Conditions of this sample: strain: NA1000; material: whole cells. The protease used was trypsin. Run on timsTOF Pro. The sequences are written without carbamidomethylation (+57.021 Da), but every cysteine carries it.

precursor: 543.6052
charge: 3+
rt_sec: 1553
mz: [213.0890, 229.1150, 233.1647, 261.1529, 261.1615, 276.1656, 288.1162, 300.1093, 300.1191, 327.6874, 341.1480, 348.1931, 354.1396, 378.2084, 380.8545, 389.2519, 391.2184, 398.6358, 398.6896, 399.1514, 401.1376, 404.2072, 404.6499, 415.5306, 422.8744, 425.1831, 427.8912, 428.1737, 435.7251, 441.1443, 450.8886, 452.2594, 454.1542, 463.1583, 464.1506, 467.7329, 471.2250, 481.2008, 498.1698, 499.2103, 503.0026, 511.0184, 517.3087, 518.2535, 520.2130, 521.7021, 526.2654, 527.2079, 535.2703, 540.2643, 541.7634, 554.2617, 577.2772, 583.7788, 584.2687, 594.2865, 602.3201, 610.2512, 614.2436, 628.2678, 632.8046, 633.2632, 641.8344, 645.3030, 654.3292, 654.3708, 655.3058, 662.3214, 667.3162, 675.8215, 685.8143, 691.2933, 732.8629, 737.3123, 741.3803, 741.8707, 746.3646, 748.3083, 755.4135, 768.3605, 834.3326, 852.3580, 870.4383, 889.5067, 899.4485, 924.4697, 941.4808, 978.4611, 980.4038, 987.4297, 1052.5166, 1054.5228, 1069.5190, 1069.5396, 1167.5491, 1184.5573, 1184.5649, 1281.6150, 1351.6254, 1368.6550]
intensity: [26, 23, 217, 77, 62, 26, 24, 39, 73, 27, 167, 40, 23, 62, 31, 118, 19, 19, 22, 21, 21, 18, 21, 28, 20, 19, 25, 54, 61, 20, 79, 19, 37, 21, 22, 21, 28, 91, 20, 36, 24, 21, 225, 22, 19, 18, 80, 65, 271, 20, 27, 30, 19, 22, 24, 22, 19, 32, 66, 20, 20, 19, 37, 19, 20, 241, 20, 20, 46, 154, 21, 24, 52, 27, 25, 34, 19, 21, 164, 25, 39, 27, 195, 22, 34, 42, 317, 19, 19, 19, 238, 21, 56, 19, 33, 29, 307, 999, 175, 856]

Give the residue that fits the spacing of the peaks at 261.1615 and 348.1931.
The gap amounts to 87.0316; the matching residue is serine (S) at residue mass 87.0320.

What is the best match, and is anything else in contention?
FLSPDQADTHQITR
Reliability: high, 99%
Other candidates: nothing close

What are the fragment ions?
y11 1281.6150, y12 1368.6550, y8 941.4808, y10 1184.5649, y9²⁺ 535.2703, y5 654.3708, y9-NH3 1052.5166, y4 517.3087, a2 233.1647, y7 870.4383, y12-NH3 1351.6254, int. PDQ 341.1480, y6 755.4135, y12-H2O²⁺ 675.8215, y3 389.2519, y9-H2O²⁺ 526.2654, int. SPD 300.1191, int. PDQAD 527.2079, b2 261.1615, y6²⁺ 378.2084, y7²⁺ 435.7251, y13-NH3²⁺ 732.8629, y8-NH3 924.4697, b3 348.1931, y10-NH3 1167.5491, y5²⁺ 327.6874, int. PD 213.0890, y2 276.1656, y13²⁺ 741.3803, y10-NH3²⁺ 584.2687, int. DTH 354.1396, y10-H2O²⁺ 583.7788, y11-NH3²⁺ 632.8046, y9 1069.5396